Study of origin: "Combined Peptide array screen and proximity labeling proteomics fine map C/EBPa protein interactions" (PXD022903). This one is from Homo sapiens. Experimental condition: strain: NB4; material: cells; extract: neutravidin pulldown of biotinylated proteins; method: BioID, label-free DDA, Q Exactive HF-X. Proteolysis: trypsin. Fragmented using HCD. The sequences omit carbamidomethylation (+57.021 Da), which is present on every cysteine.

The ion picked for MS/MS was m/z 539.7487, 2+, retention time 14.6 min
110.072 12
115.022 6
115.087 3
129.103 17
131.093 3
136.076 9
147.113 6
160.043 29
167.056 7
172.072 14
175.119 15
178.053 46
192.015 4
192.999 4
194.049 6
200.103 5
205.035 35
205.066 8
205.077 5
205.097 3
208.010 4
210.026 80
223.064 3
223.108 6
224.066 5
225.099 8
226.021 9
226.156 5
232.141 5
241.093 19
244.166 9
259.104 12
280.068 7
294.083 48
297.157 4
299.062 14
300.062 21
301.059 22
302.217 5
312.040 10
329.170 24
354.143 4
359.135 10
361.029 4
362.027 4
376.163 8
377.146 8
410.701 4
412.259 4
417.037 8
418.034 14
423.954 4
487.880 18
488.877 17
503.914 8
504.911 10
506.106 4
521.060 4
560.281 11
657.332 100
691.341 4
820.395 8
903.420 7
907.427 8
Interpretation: GNSYPGAAEGR
Match confidence: 99%
PTMs: none
Formula: C44H67N15O17
Theoretical neutral mass: 1077.4839 Da
Precursor mass error: -1.0 ppm
Intensity explained: 29%
Neutral mass: 1077.483 Da
Order not fixed by the main ion series: G1-N2, G6-E9
Ions assigned: 175.119 y1 | 232.141 y2 | 560.281 y6 | 657.332 y7 | 329.170 y7^2 | 820.395 y8 | 410.701 y8^2 | 907.427 y9 | 172.072 b2 | 259.104 b3 | 241.093 b3-H2O | 200.103 int(GAA) | 297.157 int(PGAA) | 136.076 immonium Y